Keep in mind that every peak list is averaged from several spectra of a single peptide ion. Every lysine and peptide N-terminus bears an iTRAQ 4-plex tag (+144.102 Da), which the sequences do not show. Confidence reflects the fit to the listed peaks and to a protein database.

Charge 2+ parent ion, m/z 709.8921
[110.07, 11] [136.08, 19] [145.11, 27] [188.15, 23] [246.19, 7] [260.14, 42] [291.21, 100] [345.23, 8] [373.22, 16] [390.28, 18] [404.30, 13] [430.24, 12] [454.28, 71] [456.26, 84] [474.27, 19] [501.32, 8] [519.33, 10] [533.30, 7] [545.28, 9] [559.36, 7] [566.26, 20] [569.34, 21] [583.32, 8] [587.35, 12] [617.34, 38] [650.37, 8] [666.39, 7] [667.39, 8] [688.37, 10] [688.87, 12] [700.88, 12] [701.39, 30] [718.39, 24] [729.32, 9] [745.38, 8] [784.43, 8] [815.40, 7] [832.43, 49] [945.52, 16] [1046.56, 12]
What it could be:
* DITINTYYK	near certain
Monoisotopic mass: 1417.7697 Da
Matched intensity: 75%
Order not shown by the fragments: none
Ion assignments: imm Y 136.08, intact tag 145.11, b1 260.14, y1 291.21, a2 345.23, b2 373.22, y2 454.28, b3-H2O 456.26, b3 474.27, a4 559.36, b4-H2O 569.34, b4 587.35, y3 617.34, prec-H2O 2+ 700.88, b5 701.39, y4 718.39, b6-H2O 784.43, y5-NH3 815.40, y5 832.43, y6 945.52, y7 1046.56

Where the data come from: The sample material stems from Plasmodium falciparum. Fragment ions were generated by HCD.